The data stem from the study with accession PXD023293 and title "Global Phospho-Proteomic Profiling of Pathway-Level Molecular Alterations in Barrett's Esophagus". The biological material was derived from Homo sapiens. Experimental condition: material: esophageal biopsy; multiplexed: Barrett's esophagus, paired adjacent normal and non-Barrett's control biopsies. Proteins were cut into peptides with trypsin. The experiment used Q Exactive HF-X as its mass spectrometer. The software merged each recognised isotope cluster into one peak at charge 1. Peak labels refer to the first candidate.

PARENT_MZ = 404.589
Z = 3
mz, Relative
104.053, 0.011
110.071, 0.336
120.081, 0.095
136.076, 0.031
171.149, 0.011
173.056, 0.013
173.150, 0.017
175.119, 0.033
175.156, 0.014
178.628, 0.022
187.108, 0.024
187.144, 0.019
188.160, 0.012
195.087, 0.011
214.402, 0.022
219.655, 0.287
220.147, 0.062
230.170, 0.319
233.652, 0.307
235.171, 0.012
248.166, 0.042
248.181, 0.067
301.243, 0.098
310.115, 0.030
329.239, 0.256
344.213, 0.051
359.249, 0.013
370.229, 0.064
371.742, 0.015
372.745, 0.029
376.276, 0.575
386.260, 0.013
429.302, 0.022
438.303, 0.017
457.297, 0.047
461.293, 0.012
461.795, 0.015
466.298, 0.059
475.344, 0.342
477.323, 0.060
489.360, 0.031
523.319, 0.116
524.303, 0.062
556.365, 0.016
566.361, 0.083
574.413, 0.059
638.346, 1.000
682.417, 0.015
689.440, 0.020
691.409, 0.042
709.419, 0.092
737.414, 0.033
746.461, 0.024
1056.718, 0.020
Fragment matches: 376.276 = y1, 475.344 = y2, 574.413 = y3, 689.440 = y4, 746.461 = y5, 329.239 = b1, 466.298 = b2, 233.652 = b2 2+, 523.319 = b3, 638.346 = b4, 737.414 = b5, 359.249 = y1-NH3, 301.243 = a1, 438.303 = a2, 709.419 = a5, 173.056 = GD internal, 195.087 = HG internal, 310.115 = HGD internal, 110.071 = immonium H, 230.170 = whole tag
Peptide: [TMT6plex]-VHGDVVK[TMT6plex]
Certainty: confident, 99%
Modifications: a TMT 6/10/11-plex tag on the N-terminus and a TMT 6/10/11-plex tag on K7
Elemental formula: C49[13C]8H96N12[15N]2O14
Monoisotopic mass: 1210.7440 Da
Bonds covered: 6 of 6
Source protein: Inositol 1,4,5-trisphosphate-gated calcium channel ITPR3 (ITPR3, Q14573)
Position in protein: 111-117
Taxon: Homo sapiens
Neutral mass: 1210.745 Da
Residues whose order the peaks leave open: none